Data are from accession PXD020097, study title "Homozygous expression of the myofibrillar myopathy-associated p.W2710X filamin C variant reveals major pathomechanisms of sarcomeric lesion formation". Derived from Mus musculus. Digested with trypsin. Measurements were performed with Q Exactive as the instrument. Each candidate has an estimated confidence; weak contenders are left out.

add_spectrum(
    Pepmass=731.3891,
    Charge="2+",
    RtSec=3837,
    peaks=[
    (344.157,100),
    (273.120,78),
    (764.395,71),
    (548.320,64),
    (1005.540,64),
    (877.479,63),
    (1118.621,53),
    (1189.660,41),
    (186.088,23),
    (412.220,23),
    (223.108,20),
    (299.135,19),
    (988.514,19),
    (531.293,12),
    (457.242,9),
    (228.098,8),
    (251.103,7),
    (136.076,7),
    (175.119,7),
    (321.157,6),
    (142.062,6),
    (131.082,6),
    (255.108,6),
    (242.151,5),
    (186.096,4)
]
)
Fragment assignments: 175.12 y1; 548.32 y4; 764.40 y6; 877.48 y7; 1005.54 y8; 1118.62 y9; 1189.66 y10; 273.12 b2; 344.16 b3; 457.24 b4; 321.16 y2-NH3; 531.29 y4-NH3; 988.51 y8-NH3; 255.11 b2-H2O; 131.08 a1; 186.09 int NA; 242.15 int LQ; 136.08 Y immonium
Rank 1: (cam)-TNALQISEPLYR
Confidence in the match: 0.70
Lower-ranked matches: none
Measured neutral mass: 1460.764 Da